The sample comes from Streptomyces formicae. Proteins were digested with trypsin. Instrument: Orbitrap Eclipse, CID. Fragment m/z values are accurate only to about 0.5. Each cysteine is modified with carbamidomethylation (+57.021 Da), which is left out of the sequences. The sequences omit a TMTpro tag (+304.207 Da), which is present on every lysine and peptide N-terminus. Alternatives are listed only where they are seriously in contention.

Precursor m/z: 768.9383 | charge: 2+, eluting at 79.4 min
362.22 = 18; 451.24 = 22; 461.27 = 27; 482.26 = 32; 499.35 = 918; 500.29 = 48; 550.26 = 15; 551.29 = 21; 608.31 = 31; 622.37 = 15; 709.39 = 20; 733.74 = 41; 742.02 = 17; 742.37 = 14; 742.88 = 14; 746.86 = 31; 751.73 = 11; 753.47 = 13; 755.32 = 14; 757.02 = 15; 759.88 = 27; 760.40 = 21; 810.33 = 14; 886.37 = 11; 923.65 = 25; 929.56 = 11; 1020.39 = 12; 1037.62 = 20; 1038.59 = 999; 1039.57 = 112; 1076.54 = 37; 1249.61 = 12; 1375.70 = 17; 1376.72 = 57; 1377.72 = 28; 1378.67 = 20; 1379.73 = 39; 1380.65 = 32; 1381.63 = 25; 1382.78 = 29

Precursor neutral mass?
M = (m/z − 1.00728) × 2 = 1535.862 Da.

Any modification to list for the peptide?
No.

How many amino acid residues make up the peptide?
11 residues long.

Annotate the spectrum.
499.35,y4
1076.54,y9
362.22,b1
461.27,b2
608.31,b3
923.65,b6
1038.59,b7
1249.61,b9
482.26,y4-NH3
759.88,prec-H2O++
500.29,y4 13C
1039.57,b7 13C

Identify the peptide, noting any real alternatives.
GVFTTLDPNIR, probability 99%

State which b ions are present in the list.
b1, b2, b3, b6, b7 and b9.